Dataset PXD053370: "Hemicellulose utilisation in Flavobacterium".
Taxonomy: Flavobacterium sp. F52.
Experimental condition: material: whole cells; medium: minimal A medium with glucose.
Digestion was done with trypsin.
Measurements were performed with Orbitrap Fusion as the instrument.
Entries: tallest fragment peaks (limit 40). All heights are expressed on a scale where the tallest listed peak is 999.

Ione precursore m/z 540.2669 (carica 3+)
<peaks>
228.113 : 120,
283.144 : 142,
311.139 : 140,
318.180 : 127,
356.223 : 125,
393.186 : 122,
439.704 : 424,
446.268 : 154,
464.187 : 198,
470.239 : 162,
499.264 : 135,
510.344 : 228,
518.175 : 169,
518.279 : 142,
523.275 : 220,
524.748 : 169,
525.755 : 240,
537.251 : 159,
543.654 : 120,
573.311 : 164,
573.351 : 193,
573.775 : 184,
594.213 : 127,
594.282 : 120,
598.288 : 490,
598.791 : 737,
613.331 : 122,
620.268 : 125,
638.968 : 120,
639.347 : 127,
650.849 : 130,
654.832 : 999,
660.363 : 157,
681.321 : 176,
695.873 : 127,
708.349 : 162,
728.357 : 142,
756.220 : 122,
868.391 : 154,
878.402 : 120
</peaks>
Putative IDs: {"YFIFGLHENYTSK": "90%"}
PTMs: none
Elemental formula: C78H107N17O21
Calculated mass: 1617.7827 Da
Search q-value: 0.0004
Measured neutral mass: 1617.779 Da
Residues the ladder does not order: G5-L6, H7-K13
Fragment annotation:
<peaks>
228.113 : 120 n/a,
283.144 : 142 a2,
311.139 : 140 b2,
318.180 : 127 internal IFG,
356.223 : 125 n/a,
393.186 : 122 n/a,
439.704 : 424 y7²⁺,
446.268 : 154 n/a,
464.187 : 198 n/a,
470.239 : 162 n/a,
499.264 : 135 n/a,
510.344 : 228 n/a,
518.175 : 169 n/a,
518.279 : 142 n/a,
523.275 : 220 n/a,
524.748 : 169 y9²⁺,
525.755 : 240 n/a,
537.251 : 159 n/a,
543.654 : 120 n/a,
573.311 : 164 n/a,
573.351 : 193 n/a,
573.775 : 184 n/a,
594.213 : 127 n/a,
594.282 : 120 y5-H2O,
598.288 : 490 y10²⁺,
598.791 : 737 n/a,
613.331 : 122 n/a,
620.268 : 125 n/a,
638.968 : 120 n/a,
639.347 : 127 n/a,
650.849 : 130 n/a,
654.832 : 999 y11²⁺,
660.363 : 157 n/a,
681.321 : 176 n/a,
695.873 : 127 n/a,
708.349 : 162 n/a,
728.357 : 142 y12²⁺,
756.220 : 122 n/a,
868.391 : 154 n/a,
878.402 : 120 y7
</peaks>